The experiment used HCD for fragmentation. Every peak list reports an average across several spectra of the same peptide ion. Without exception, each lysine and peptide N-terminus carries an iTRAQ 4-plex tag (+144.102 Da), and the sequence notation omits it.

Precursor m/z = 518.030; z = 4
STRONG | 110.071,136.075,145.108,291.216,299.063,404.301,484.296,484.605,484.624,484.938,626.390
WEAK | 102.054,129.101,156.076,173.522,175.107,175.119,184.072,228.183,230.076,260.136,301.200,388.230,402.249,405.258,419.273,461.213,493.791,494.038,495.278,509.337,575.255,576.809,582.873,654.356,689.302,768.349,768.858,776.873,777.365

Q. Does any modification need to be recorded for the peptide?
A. No.

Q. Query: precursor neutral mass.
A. 2068.091 Da, calculated as (m/z − 1.00728) × 4.

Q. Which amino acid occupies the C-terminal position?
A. Residue: lysine (K).

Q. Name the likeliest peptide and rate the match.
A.
#1 DSNNNESFKGGNILK (0.99)

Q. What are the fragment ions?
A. 291.216 is y1, 404.301 is y2, 509.337 is y7 2+, 582.873 is y8 2+, 626.390 is y9 2+, 260.136 is b1, 461.213 is b3, 575.255 is b4, 689.302 is b5, 776.873 is b12 2+, 768.349 is b12-NH3 2+, 102.054 is imm(E), 145.108 is cleaved tag, 768.858 is b12-NH3 2+ iso1, 777.365 is b12 2+ iso1

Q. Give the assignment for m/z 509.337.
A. m/z 509.337 is assigned as y7 2+, that is, the last 7 residues (KGGNILK), charge 2+.

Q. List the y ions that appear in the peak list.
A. y1, y2, y7, y8 and y9.

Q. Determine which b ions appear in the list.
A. b1, b3, b4, b5 and b12.